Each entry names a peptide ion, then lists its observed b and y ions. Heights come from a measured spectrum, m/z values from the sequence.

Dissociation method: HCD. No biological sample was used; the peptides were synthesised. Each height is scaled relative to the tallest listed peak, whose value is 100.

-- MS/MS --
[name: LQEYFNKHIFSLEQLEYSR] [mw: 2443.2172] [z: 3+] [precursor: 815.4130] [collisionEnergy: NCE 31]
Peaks
175.119;11% "y1",
242.150;100% "b2",
262.151;11% "y2",
371.193;36% "b3",
425.214;33% "y3",
530.764;25% "b8++",
534.256;3% "b4",
554.257;35% "y4",
587.306;17% "b9++",
660.840;7% "b10++",
667.341;41% "y5",
704.356;12% "b11++",
760.898;3% "b12++",
761.388;21% "y12++",
795.400;54% "y6",
825.420;17% "b13++",
882.457;17% "y14++",
889.449;8% "b14++",
923.462;3% "b7",
924.442;66% "y7",
955.992;22% "y15++",
1037.526;68% "y8",
1060.521;7% "b8",
1102.045;73% "y17++",
1124.558;72% "y9",
1166.074;3% "y18++",
1271.627;95% "y10",
1384.711;32% "y11",
1521.770;25% "y12"

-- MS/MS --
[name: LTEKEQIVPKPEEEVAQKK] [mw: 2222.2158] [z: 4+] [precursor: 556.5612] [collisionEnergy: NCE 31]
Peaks
147.113;15% "y1",
215.139;12% "b2",
237.655;1% "y4++",
275.208;7% "y2",
287.190;7% "y5++",
365.193;8% "b6++",
403.266;3% "y3",
416.232;1% "y7++",
421.735;6% "b7++",
428.238;8% "y11+++",
472.277;2% "b4",
474.303;19% "y4",
529.280;40% "y9++",
550.958;11% "b14+++",
573.372;10% "y5",
593.327;9% "y10++",
601.319;2% "b5",
627.354;11% "y16+++",
641.854;87% "y11++",
670.369;33% "y17+++",
691.388;24% "y12++",
702.414;4% "y6",
704.051;100% "y18+++",
729.378;26% "b6",
747.930;4% "y13++",
761.412;4% "b13++",
811.959;7% "y14++",
825.933;3% "b14++",
831.457;3% "y7",
842.462;24% "b7",
876.481;11% "y15++",
940.528;4% "y16++",
941.530;8% "b8",
1057.552;31% "y9",
1282.700;3% "y11"

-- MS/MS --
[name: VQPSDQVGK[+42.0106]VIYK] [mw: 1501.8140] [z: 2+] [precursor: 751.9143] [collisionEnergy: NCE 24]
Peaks
228.134;19% "b2",
310.176;2% "y2",
423.260;1% "y3",
522.329;1% "y4",
527.246;2% "b5",
638.351;100% "y11++",
702.380;2% "y12++",
749.456;6% "y6",
754.373;2% "b7",
848.524;2% "y7",
976.583;2% "y8",
1091.609;2% "y9",
1178.642;2% "y10",
1275.694;43% "y11"

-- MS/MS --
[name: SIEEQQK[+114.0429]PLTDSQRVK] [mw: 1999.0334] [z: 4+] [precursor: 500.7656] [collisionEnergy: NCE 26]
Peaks
147.113;2% "y1",
201.123;23% "b2",
309.190;7% "y5++",
330.166;3% "b3",
348.533;4% "y9+++",
366.704;2% "y6++",
417.227;7% "y7++",
429.246;4% "y10+++",
459.209;2% "b4",
471.932;2% "y11+++",
473.769;3% "y8++",
479.235;4% "b7++",
514.618;5% "y12+++",
522.296;100% "y9++",
530.341;1% "y4",
557.632;8% "y13+++",
587.267;3% "b5",
600.646;63% "y14+++",
617.373;4% "y5",
638.341;5% "y15+++",
643.365;19% "y10++",
707.394;9% "y11++",
715.326;4% "b6",
732.400;6% "y6",
771.423;11% "y12++",
833.448;11% "y7",
835.945;2% "y13++",
946.532;2% "y8",
1043.584;3% "y9"

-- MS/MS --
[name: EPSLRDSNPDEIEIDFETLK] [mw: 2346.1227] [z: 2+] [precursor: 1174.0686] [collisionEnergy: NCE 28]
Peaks
147.113;6% "y1",
260.197;3% "y2",
361.245;23% "y3",
490.287;10% "y4",
637.356;45% "y5",
698.347;13% "b6",
741.839;6% "b13++",
752.383;16% "y6",
855.894;3% "b15++",
865.467;16% "y7",
899.422;13% "b8",
929.429;3% "b16++",
994.509;13% "y8",
1044.474;3% "b18++",
1061.021;10% "y18++",
1101.016;3% "b19++",
1107.593;10% "y9",
1109.547;100% "y19++",
1111.501;26% "b10",
1236.636;16% "y10",
1240.544;6% "b11",
1448.716;3% "y12",
1482.671;6% "b13",
1710.782;10% "b15"

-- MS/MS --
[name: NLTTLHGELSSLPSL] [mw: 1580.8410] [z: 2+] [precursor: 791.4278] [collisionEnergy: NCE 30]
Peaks
110.071;2% "immonium H",
132.102;6% "y1",
219.134;12% "y2",
228.134;5% "b2",
316.187;100% "y3",
329.182;2% "b3",
429.271;4% "y4",
490.264;2% "b9++",
603.335;2% "y6",
680.373;7% "b6",
725.880;4% "b14++",
737.394;3% "b7",
866.437;9% "b8",
979.521;9% "b9",
1066.553;6% "b10",
1153.585;8% "b11",
1253.674;2% "y12",
1266.669;16% "b12"

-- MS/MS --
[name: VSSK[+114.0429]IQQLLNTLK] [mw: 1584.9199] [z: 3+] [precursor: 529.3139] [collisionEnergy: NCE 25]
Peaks
147.113;8% "y1",
187.108;34% "b2",
258.642;2% "b4++",
260.197;4% "y2",
294.689;2% "y5++",
315.184;7% "b5++",
351.231;4% "y6++",
361.245;6% "y3",
379.214;22% "b6++",
415.261;8% "y7++",
443.243;26% "b7++",
475.287;33% "y4",
479.290;11% "y8++",
499.785;11% "b8++",
516.278;9% "b4",
535.832;6% "y9++",
556.327;3% "b9++",
588.372;100% "y5",
613.349;2% "b10++",
629.362;28% "b5",
656.901;10% "y10++",
663.872;3% "b11++",
700.417;87% "y11++",
701.456;83% "y6",
743.933;91% "y12++",
757.420;17% "b6",
829.514;66% "y7",
885.479;18% "b7",
957.573;19% "y8",
998.563;3% "b8",
1070.657;9% "y9"

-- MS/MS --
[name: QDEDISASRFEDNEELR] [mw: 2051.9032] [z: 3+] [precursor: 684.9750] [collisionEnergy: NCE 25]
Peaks
175.119;1% "y1",
244.093;5% "b2",
288.203;4% "y2",
373.135;2% "b3",
417.246;1% "y3",
488.162;2% "b4",
604.289;2% "y9++",
647.805;11% "y10++",
660.331;4% "y5",
683.323;25% "y11++",
688.278;2% "b6",
726.839;100% "y12++",
775.358;4% "y6",
783.381;19% "y13++",
840.895;15% "y14++",
904.401;1% "y7",
905.416;15% "y15++",
962.930;8% "y16++",
1051.469;1% "y8"

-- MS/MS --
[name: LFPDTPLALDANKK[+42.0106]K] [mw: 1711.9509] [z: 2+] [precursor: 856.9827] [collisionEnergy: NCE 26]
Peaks
261.160;5% "b2",
570.343;7% "y10++",
574.287;2% "b5",
620.867;12% "y11++",
630.393;4% "y5",
726.906;100% "y13++",
745.420;4% "y6",
800.441;7% "y14++",
858.504;5% "y7",
1042.625;2% "y9",
1139.678;23% "y10",
1240.726;3% "y11",
1355.753;2% "y12",
1452.806;9% "y13"

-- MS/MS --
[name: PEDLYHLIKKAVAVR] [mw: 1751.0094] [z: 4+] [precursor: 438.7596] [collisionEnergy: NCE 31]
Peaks
175.119;22% "y1",
222.650;6% "y4++",
227.103;16% "b2",
258.169;1% "y5++",
274.187;14% "y2",
322.216;18% "y6++",
333.234;2% "y9+++",
342.130;34% "b3",
345.224;96% "y3",
378.172;37% "b6++",
378.921;21% "y10+++",
386.264;27% "y7++",
413.236;26% "b10+++",
433.275;9% "y11+++",
434.714;9% "b7++",
436.915;20% "b11+++",
442.806;22% "y8++",
444.293;73% "y4",
455.214;23% "b4",
469.938;11% "b12+++",
470.970;9% "y12+++",
491.256;2% "b8++",
493.617;2% "b13+++",
499.348;40% "y9++",
509.312;25% "y13+++",
515.330;100% "y5",
552.326;23% "y14+++",
555.303;2% "b9++",
567.877;31% "y10++",
618.277;15% "b5",
643.425;30% "y6",
649.409;19% "y11++",
654.869;3% "b11++",
705.951;5% "y12++",
763.464;5% "y13++",
771.520;12% "y7",
868.420;4% "b7",
981.504;3% "b8",
997.688;3% "y9"